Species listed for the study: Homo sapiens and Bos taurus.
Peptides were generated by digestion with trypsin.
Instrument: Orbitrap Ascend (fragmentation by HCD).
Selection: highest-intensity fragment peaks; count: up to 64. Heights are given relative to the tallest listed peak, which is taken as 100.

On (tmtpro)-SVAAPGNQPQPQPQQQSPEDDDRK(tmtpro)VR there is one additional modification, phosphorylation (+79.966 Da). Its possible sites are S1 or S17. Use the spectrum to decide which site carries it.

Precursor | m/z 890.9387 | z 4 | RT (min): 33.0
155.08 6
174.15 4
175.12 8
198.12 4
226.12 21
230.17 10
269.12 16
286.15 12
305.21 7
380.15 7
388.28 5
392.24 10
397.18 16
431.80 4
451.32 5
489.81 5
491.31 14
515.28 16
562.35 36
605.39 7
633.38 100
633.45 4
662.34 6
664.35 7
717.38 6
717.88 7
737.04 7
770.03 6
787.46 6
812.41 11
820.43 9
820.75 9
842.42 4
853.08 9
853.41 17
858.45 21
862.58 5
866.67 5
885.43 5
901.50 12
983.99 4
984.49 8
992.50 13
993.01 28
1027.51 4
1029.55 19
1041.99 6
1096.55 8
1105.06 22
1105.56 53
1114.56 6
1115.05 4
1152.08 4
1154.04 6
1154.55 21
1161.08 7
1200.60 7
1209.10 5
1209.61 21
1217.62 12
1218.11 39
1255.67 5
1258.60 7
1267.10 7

It sits on S17: (tmtpro)-SVAAPGNQPQPQPQQQS(ph)PEDDDRK(tmtpro)VR. S17 fits b3 at 562.35, b4 at 633.38 and b8 at 1029.55; the alternative, S1, fails to.

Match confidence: 0.99
Interpreted peaks: 175.12 [y1], 226.12 [internal-APG], 269.12 [internal-PGN], 305.21 [cleaved tag], 392.24 [b1], 397.18 [internal-PGNQ], 431.80 [y4++], 491.31 [b2], 562.35 [b3], 605.39 [a4], 633.38 [b4], 717.38 [y9++], 717.88 [y9++ isotope], 787.46 [b6], 862.58 [y4], 901.50 [b7], 992.50 [y14-H3PO4++], 993.01 [y14-H3PO4++ isotope], 1029.55 [b8], 1105.06 [y16-H3PO4++], 1105.56 [y16-H3PO4++ isotope], 1154.04 [y16++], 1217.62 [y18-H3PO4++]